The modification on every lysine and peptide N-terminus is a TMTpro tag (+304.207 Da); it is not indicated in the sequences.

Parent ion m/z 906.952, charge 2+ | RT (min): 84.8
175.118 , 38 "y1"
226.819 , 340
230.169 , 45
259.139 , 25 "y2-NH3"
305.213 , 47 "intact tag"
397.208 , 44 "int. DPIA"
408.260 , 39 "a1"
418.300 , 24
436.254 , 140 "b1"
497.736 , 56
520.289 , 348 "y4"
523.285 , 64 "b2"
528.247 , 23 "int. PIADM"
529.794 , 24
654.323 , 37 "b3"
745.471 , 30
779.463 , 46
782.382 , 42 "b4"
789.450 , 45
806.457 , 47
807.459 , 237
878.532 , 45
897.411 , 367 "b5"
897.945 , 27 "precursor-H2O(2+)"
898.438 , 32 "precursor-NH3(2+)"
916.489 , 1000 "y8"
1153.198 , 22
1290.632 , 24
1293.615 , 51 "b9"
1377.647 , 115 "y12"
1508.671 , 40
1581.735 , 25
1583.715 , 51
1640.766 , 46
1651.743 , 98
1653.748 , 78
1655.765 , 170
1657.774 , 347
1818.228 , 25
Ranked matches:
* MSMQDPIADMLTR (prob. 99%)
Mods: only the fixed ones
Bonds covered: 7 of 12

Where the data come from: The protease used was trypsin. Data were collected on Orbitrap Fusion Lumos.